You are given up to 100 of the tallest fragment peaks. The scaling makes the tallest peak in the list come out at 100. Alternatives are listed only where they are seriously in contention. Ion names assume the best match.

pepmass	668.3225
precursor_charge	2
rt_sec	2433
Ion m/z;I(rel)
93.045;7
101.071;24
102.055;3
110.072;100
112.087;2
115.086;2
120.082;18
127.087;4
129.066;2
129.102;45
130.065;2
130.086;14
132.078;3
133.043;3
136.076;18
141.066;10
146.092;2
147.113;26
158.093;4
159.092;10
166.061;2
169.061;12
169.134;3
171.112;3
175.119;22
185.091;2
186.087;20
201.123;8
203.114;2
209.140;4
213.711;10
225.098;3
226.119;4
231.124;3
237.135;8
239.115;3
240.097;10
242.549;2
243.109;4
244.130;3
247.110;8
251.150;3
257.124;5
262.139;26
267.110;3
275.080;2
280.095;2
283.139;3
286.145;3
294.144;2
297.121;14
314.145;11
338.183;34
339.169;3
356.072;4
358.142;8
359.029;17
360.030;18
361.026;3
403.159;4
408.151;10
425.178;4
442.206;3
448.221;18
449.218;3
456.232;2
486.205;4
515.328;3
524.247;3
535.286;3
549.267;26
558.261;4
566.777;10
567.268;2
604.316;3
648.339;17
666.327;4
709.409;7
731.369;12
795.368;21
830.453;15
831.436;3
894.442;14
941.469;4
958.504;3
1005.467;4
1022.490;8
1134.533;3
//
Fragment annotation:
| m/z | ion |
|---|---|
| 147.113 | y1 |
| 262.139 | y2 |
| 448.221 | y3 |
| 549.267 | y4 |
| 648.339 | y5 |
| 795.368 | y6 |
| 894.442 | y7 |
| 1022.490 | y8 |
| 186.087 | b2 |
| 314.145 | b3 |
| 442.206 | b4 |
| 129.102 | y1-H2O |
| 130.086 | y1-NH3 |
| 244.130 | y2-H2O |
| 731.369 | y6-CH4SO |
| 958.504 | y8-CH4SO |
| 1005.467 | y8-NH3 |
| 566.777 | y9-H2O^2 |
| 567.268 | y9-NH3^2 |
| 169.061 | b2-NH3 |
| 297.121 | b3-NH3 |
| 425.178 | b4-NH3 |
| 524.247 | b5-NH3 |
| 158.093 | a2 |
| 403.159 | internal-TWD |
| 101.071 | Q immonium |
| 159.092 | W immonium |
Assignment: ANQQVM[Oxidation]VTWDK
Estimated probability: 99%
Modified residues: oxidation on M6; Chemical formula: C57H90N16O19S; Mass error: +1.2 ppm; Bond coverage: 9 of 10; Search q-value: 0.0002; Organism: Dreissena polymorpha; Precursor neutral mass: 1334.630 Da; Residues whose order the peaks leave open: A1-N2

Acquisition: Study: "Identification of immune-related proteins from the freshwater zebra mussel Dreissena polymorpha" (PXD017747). The sample under study is from Dreissena polymorpha. The sample was digested using trypsin. Spectrometer: Q Exactive HF.